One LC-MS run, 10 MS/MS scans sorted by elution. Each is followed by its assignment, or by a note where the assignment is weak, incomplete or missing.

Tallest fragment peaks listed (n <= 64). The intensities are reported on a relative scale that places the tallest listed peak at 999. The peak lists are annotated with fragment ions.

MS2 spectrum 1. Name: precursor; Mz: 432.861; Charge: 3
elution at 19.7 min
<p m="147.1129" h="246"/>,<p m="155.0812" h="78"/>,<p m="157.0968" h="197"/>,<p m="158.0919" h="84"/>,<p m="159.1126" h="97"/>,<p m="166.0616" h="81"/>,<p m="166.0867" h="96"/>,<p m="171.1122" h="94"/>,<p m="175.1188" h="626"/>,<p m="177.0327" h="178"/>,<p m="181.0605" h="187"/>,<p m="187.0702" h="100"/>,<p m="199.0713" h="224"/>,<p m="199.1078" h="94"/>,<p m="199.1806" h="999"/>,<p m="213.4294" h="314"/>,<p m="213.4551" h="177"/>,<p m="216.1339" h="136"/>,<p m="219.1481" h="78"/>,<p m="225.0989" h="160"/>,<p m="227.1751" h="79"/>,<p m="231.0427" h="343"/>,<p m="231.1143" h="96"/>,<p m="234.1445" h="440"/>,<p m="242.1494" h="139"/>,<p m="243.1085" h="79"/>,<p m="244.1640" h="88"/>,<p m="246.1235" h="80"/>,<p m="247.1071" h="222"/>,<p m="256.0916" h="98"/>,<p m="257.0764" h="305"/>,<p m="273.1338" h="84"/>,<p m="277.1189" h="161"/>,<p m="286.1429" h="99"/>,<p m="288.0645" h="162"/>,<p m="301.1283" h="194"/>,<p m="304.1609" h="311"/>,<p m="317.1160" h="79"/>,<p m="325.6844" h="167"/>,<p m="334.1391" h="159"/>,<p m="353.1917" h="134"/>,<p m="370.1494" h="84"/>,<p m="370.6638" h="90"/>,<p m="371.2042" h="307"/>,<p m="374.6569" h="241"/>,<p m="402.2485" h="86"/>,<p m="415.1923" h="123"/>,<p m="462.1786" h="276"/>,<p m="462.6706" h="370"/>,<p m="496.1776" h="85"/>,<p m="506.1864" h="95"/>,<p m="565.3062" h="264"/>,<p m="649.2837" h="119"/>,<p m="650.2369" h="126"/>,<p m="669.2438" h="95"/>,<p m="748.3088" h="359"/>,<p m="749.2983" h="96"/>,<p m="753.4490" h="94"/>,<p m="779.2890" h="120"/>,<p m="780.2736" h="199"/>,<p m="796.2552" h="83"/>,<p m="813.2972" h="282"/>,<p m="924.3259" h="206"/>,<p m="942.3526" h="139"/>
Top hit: no peptide assigned

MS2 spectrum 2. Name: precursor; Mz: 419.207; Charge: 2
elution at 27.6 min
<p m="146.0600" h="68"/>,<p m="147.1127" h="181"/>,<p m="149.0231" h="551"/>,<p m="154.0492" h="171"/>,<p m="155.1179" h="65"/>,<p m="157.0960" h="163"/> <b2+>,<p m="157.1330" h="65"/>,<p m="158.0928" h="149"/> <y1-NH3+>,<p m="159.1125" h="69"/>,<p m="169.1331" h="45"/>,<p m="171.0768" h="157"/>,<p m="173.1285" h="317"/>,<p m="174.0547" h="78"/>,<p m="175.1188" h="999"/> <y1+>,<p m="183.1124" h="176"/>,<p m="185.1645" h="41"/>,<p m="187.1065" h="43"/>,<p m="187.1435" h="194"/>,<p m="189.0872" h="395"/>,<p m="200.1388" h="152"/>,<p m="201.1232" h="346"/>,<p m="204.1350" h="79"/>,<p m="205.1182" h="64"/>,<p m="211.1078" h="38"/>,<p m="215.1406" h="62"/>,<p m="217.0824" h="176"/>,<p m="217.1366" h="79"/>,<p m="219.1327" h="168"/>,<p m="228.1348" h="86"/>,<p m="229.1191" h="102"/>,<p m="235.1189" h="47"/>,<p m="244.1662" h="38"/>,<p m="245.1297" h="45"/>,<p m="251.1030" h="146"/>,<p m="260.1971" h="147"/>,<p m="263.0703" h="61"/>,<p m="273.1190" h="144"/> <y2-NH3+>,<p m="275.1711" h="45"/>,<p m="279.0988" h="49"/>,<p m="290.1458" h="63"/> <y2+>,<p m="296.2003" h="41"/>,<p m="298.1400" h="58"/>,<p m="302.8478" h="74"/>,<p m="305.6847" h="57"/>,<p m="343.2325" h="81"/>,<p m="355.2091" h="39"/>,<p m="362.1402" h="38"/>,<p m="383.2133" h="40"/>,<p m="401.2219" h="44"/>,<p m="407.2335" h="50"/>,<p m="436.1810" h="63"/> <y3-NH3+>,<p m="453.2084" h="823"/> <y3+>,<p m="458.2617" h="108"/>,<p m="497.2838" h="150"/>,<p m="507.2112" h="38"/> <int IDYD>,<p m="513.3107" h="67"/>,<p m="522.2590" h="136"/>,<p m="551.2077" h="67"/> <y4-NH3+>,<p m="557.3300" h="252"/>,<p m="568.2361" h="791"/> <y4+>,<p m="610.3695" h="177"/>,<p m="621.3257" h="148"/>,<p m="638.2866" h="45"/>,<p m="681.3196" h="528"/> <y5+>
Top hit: GVIDYDR (90%)
PTMs: none
Explained intensity: 38%
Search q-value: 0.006
Protein match: YLP motif-containing protein 1 (YLPM1, P49750)
Order taken from the database: G1-V2

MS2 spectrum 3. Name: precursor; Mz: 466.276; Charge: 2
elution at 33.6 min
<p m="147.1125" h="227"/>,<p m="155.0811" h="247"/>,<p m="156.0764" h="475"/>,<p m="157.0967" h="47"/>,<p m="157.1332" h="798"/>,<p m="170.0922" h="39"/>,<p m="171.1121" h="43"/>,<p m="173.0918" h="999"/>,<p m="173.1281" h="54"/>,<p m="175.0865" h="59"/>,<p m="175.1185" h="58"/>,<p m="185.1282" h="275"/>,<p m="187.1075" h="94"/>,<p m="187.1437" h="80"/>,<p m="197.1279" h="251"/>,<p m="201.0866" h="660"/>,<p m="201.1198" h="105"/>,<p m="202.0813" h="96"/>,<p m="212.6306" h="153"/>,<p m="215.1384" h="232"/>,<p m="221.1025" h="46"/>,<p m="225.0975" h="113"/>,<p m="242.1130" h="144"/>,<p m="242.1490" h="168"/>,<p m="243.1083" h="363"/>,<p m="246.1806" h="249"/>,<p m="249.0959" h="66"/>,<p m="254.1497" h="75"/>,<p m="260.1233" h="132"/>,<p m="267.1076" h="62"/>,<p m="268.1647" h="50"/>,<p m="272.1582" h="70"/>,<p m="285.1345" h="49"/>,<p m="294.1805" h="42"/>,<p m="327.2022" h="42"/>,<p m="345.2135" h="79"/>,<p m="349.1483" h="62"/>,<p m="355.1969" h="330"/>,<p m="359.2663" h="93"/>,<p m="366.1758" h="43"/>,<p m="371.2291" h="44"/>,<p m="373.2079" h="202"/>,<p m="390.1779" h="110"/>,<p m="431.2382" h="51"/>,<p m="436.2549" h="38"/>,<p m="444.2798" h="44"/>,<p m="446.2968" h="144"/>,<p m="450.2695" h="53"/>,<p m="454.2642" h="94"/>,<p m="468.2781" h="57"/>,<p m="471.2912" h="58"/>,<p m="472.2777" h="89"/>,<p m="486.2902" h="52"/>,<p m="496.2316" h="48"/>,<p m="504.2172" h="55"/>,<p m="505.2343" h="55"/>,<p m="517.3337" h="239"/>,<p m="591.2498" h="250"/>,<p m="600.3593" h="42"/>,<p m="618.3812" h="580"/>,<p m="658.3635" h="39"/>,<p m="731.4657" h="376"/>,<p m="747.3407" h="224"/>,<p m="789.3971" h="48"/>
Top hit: no peptide assigned

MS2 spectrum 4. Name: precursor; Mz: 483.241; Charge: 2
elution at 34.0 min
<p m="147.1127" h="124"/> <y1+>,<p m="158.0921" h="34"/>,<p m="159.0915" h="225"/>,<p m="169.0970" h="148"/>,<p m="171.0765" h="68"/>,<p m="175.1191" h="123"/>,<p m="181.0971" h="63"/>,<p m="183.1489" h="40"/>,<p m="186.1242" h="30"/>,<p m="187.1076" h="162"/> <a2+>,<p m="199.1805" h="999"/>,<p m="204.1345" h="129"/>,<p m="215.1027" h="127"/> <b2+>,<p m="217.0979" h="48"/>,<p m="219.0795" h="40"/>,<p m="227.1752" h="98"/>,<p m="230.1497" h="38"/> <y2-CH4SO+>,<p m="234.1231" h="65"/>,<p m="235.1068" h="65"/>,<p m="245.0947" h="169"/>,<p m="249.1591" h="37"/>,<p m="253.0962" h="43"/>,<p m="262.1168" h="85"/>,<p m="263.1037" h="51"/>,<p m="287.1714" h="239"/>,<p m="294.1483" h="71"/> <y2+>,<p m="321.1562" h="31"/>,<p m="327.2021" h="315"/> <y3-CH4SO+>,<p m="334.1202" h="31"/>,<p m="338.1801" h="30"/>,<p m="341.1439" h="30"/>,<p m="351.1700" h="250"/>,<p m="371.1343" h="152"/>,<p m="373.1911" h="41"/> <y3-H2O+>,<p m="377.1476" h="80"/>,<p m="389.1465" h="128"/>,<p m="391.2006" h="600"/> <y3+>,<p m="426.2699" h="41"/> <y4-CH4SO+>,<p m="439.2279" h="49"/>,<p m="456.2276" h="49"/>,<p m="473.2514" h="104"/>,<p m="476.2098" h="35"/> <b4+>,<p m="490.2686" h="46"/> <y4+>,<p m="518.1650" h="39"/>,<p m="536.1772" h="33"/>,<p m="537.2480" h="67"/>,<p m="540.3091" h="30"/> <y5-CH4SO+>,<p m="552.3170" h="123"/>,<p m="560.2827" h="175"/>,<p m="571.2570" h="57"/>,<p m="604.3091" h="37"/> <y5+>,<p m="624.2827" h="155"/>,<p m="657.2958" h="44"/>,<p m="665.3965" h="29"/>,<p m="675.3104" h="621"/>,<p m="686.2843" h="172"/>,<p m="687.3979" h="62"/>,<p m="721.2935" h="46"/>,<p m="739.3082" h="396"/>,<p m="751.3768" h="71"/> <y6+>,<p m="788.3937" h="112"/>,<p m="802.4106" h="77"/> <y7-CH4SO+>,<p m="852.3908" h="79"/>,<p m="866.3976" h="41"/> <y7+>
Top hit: VDFNVPM(+15.99)K (98%)
PTMs: oxidation on M7
Explained intensity: 24%
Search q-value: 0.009
Order taken from the database: none
Likely interfering peptide: LIDSWM(+15.99)GK (2+, m/z 483.24): y2+ (204.1345), b2+ (227.1752), y3+ (351.1700), y4+ (537.2480), y5+ (624.2827), y6+ (739.3082), y7+ (852.3908)

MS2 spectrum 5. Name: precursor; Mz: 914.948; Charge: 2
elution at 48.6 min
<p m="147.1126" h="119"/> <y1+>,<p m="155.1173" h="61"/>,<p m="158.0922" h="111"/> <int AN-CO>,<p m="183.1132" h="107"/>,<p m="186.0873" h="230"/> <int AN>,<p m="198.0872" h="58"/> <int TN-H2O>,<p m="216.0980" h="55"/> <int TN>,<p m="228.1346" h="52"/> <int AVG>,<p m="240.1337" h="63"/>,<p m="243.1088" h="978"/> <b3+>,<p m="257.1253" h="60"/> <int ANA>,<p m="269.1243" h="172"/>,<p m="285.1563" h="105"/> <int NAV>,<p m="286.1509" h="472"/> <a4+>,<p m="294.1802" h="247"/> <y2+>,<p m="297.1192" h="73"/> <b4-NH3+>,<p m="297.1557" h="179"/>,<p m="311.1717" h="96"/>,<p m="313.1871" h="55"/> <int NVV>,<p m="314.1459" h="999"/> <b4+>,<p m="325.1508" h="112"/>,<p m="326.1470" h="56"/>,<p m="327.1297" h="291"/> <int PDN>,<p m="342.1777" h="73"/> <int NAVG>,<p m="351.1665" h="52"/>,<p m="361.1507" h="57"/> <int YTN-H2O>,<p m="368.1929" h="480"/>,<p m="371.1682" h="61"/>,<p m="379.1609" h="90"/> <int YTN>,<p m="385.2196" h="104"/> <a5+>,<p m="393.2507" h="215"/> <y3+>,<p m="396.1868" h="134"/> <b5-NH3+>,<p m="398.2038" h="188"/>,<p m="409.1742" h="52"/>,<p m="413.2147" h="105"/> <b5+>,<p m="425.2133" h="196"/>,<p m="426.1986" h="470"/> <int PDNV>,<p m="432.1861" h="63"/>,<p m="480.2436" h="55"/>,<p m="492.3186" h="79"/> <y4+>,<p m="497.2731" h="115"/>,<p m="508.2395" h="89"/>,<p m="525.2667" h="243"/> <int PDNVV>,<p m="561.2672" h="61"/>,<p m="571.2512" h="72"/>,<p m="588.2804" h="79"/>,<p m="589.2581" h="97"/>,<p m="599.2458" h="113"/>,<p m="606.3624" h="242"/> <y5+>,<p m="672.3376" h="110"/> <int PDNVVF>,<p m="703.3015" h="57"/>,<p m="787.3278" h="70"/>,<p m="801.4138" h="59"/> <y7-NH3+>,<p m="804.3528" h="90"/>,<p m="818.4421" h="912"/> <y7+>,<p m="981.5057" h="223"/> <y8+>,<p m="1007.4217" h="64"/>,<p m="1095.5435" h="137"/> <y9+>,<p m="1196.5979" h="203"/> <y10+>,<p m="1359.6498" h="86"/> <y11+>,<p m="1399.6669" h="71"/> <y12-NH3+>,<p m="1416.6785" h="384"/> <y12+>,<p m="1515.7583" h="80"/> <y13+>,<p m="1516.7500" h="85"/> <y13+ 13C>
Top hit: GANAVGYTNYPDNVVFK (99%)
PTMs: none
Explained intensity: 74%
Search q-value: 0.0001
Protein match: Pyruvate carboxylase, mitochondrial (PC, P11498)
Order taken from the database: G1-N3, P11-D12

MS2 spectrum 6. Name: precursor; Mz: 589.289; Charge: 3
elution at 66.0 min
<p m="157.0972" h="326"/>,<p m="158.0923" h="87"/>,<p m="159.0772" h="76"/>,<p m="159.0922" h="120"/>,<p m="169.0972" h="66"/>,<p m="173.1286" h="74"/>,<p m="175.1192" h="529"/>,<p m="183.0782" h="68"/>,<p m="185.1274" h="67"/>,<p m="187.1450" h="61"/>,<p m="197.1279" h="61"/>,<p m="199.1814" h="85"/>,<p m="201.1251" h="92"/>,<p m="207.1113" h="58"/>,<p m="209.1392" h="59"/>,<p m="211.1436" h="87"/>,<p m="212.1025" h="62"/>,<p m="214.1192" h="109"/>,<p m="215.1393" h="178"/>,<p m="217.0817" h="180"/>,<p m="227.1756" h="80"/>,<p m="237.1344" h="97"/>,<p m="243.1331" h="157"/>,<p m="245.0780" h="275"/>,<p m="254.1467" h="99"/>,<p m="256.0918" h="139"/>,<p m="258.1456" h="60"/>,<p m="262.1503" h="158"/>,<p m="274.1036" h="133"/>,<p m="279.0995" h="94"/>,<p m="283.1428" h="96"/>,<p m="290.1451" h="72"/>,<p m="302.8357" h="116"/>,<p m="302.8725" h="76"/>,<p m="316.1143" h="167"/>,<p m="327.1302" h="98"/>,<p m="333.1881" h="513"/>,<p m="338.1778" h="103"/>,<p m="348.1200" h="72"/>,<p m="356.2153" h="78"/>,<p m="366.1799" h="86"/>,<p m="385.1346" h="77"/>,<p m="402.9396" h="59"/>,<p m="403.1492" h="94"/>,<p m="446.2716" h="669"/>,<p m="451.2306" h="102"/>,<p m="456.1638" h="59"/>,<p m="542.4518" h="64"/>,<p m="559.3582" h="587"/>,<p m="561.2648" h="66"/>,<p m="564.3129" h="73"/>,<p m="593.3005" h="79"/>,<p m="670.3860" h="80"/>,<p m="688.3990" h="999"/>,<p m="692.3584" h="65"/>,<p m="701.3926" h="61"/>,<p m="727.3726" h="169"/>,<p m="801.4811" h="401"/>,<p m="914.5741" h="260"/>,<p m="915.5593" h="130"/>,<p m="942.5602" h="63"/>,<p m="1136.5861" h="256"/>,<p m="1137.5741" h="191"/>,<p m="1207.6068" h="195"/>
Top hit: unknown

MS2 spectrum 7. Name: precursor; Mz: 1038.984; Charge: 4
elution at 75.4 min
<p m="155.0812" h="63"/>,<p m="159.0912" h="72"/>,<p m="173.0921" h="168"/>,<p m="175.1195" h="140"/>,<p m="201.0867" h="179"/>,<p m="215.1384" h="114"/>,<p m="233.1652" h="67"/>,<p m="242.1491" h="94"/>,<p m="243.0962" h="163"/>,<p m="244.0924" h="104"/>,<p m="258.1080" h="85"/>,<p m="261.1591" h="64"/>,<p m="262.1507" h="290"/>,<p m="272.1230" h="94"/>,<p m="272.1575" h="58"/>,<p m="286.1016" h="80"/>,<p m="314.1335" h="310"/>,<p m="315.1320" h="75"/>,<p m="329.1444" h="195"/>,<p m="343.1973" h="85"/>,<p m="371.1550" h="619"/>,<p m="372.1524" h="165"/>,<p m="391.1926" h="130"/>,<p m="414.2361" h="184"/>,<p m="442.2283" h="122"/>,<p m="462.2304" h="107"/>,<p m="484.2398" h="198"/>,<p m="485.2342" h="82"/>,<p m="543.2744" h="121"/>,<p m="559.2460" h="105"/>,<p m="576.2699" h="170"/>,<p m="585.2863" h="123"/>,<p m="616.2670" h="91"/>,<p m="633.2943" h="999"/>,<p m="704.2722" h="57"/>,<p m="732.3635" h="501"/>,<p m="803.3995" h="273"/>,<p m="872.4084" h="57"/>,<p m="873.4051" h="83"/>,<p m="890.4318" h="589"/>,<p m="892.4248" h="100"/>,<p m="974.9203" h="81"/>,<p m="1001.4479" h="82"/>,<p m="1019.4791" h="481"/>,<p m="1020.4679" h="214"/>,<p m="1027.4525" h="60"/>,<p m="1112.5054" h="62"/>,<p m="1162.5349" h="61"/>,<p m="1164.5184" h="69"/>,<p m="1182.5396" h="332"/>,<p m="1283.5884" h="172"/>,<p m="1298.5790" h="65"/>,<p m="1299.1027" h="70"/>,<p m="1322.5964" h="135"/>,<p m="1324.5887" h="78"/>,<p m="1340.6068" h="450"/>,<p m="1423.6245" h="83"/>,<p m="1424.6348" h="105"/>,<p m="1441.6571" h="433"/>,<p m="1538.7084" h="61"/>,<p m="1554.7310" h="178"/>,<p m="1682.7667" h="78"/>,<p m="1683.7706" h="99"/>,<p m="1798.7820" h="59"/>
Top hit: not identified

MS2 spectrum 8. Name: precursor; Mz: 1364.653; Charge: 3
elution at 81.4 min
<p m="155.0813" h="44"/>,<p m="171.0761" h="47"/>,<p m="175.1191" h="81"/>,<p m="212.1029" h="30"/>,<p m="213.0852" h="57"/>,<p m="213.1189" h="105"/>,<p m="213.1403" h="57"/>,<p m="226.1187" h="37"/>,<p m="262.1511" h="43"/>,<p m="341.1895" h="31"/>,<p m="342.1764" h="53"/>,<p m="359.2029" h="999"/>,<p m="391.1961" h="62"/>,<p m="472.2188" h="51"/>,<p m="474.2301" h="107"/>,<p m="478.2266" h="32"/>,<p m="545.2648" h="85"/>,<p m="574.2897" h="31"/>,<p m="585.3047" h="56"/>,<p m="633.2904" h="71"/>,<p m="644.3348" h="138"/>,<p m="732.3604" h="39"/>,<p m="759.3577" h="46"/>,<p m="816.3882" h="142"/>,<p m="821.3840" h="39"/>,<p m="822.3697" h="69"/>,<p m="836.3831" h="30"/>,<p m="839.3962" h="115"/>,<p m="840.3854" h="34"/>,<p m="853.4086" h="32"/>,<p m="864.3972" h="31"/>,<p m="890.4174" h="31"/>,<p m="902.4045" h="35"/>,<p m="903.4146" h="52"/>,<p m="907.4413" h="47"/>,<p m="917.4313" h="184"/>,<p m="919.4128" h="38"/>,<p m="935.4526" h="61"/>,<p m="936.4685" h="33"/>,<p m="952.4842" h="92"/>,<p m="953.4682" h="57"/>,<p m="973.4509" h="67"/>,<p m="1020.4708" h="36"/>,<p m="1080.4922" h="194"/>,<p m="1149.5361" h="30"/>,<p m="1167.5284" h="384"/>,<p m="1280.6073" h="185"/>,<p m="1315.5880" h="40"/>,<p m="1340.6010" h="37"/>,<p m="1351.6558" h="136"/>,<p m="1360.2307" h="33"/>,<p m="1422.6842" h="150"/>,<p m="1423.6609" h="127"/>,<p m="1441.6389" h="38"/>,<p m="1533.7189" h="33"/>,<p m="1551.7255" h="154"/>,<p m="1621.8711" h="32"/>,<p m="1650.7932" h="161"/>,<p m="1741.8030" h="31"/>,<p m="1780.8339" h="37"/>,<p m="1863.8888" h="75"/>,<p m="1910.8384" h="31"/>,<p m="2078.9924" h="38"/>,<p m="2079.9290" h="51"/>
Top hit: unidentified

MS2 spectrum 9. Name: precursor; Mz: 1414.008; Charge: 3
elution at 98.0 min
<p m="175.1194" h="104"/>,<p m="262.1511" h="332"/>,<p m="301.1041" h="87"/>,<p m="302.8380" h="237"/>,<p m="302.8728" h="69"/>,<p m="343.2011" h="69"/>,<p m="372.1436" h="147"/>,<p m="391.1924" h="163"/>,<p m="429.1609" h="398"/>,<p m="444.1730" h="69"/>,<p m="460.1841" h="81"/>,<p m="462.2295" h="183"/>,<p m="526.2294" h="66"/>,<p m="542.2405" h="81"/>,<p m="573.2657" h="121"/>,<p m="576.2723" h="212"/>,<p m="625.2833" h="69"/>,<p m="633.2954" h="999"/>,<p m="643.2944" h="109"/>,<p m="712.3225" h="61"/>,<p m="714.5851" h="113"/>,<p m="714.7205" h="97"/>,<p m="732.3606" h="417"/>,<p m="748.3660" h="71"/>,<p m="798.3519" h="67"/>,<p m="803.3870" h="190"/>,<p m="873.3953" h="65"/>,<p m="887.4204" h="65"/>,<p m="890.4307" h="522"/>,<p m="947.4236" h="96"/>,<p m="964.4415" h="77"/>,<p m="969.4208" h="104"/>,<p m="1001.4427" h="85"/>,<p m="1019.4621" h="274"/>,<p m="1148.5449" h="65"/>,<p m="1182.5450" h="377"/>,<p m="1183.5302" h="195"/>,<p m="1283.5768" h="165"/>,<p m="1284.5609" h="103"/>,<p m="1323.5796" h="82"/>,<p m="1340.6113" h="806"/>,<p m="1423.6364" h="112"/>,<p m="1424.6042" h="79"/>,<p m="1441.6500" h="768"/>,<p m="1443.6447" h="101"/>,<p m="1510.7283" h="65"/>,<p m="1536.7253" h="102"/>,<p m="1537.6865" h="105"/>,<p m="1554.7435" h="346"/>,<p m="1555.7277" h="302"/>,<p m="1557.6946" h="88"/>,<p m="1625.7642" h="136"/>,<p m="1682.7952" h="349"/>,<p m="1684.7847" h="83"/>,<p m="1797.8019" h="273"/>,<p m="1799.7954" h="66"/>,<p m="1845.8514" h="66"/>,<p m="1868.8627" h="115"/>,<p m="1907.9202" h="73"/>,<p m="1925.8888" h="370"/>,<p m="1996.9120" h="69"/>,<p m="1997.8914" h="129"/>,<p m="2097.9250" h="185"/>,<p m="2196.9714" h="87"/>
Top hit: unassigned

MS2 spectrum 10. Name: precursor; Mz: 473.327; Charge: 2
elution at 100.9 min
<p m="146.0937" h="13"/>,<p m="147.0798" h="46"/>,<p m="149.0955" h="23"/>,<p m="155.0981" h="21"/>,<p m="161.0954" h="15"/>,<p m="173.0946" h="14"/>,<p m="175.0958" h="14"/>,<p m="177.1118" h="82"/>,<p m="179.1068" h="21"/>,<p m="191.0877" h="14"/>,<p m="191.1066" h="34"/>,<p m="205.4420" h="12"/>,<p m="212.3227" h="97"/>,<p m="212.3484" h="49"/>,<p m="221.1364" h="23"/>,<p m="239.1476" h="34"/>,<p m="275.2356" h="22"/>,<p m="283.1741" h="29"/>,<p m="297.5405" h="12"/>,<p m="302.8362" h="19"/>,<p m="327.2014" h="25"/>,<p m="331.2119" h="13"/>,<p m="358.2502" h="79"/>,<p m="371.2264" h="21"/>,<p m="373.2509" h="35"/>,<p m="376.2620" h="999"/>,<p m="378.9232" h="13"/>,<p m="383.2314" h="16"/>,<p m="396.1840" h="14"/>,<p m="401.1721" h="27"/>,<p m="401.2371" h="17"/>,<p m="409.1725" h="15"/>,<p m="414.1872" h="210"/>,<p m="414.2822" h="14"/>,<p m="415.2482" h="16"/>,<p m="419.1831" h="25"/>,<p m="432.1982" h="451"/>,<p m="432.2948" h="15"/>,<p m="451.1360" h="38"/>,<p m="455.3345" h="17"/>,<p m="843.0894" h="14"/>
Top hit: no confident match

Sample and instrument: Species sampled: Homo sapiens. Sample details: strain: A549; material: cells; extract: streptavidin pull-down of biotinylated proteins. Proteolytic enzyme: trypsin. The spectra come from Q Exactive HF, and fragmentation was by HCD.